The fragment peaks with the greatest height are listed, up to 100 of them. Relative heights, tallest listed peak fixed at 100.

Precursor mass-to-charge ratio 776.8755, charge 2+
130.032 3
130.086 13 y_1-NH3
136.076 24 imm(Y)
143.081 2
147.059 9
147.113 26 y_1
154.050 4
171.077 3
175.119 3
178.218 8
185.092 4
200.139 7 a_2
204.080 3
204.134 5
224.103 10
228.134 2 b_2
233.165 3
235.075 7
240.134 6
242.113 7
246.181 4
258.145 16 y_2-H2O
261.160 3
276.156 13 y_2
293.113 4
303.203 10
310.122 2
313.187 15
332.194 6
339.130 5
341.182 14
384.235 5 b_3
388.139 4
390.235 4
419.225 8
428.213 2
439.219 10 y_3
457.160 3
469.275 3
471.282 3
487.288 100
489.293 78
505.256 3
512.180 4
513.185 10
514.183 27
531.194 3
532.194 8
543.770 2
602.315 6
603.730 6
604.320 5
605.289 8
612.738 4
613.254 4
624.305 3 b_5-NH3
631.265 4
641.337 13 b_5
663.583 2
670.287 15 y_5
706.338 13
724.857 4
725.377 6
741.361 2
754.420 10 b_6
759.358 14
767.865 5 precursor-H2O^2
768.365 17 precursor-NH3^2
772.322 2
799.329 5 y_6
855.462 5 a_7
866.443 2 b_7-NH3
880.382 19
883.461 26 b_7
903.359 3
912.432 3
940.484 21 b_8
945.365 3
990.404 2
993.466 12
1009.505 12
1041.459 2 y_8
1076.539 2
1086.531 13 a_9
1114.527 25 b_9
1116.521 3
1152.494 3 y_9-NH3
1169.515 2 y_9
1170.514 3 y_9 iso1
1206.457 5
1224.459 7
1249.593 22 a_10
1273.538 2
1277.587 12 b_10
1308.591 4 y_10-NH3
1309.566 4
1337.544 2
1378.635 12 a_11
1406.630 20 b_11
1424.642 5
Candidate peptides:
1. NLRQELEGC[Propionamide]YEK (confidence 0.90)
Modifications: propionamide on C9
Matched intensity: 38%
Cleavages seen: 10 of 11
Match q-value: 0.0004
Protein: Angiomotin (AMOT, Q4VCS5)
Species: Homo sapiens
Stretches of unproven order: N1-L2

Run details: The sample originates from Homo sapiens. The digesting enzyme was trypsin. Measured on Orbitrap Fusion Lumos (HCD).